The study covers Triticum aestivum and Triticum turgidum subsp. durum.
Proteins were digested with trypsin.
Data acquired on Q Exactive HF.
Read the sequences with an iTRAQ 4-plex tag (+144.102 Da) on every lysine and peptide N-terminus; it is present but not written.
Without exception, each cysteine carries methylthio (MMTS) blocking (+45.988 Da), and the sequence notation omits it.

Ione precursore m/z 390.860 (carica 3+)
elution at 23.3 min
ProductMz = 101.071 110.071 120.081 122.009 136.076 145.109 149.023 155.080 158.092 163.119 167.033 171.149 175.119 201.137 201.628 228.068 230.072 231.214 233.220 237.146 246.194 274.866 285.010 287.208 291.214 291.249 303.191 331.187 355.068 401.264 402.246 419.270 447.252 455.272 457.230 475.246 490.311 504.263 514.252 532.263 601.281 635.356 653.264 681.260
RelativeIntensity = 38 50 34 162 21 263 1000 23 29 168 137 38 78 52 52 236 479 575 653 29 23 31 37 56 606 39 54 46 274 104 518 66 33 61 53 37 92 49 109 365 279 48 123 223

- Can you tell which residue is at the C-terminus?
  Lysine, i.e. K.

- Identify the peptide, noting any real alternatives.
  1. WGSGCAQK: almost certain

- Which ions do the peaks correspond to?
  Imm-Q at 101.07; intact tag at 145.11; y2-NH3++ at 201.63; y3-NH3++ at 237.15; y1+ at 291.21; a1+ at 303.19; b1+ at 331.19; y2-H2O+ at 401.26; y2-NH3+ at 402.25; y2+ at 419.27; a3+ at 447.25; b3-H2O+ at 457.23; b3+ at 475.25; y3+ at 490.31; b4-H2O+ at 514.25; b4+ at 532.26; a5+ at 653.26; b5+ at 681.26

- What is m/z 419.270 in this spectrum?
  Identity of m/z 419.270: y2+ - the last 2 residues (QK), charge 1+.

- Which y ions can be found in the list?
  y1, y2 and y3.

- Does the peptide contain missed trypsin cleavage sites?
  Missed cleavages: none.

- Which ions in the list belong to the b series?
  b1, b3, b4 and b5.